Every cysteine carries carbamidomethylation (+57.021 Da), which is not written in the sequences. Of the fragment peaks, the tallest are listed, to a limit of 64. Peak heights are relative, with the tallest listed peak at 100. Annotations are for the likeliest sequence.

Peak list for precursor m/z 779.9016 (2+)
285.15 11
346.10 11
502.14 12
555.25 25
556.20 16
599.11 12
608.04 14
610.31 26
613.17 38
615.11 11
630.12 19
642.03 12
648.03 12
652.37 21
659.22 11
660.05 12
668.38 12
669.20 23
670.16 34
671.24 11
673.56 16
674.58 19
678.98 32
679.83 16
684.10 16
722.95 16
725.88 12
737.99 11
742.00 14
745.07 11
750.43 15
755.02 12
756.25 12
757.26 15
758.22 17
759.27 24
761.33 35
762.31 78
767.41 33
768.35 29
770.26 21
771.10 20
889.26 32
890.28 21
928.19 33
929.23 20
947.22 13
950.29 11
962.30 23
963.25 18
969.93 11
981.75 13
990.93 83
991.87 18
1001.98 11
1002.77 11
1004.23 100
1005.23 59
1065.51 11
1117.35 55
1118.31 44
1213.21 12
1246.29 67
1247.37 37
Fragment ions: y_3 (346.10) | b_6 (555.25) | y_5 (608.04) | b_7 (670.16) | b_7 isotope (671.24) | y_6 (678.98) | y_6 isotope (679.83) | y_8 (889.26) | y_8 isotope (890.28) | y_9 (1004.23) | y_9 isotope (1005.23) | y_10 (1117.35) | y_10 isotope (1118.31) | b_12 (1213.21) | y_11 (1246.29) | y_11 isotope (1247.37)
Plausible peptides:
- VGGVEIDIPAMMAQK: very high, 99%
Formula: C67H115N17O21S2; Monoisotopic mass: 1557.7895 Da; Precursor error: -0.5 ppm; Intensity explained: 38%; Bonds covered: 7 of 14; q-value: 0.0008; Species: Ceratopteris richardii; Residues the ladder does not order: V1-V4, I8-P9, A13-K15

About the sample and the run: Origin (species): Ceratopteris richardii. Experimental condition: run type: fraction series; material: frond extract; extract: native extract, size exclusion chromatography. Digestion was done with trypsin. Spectrometer: Orbitrap Fusion. Fragment m/z values are accurate only to about 0.5.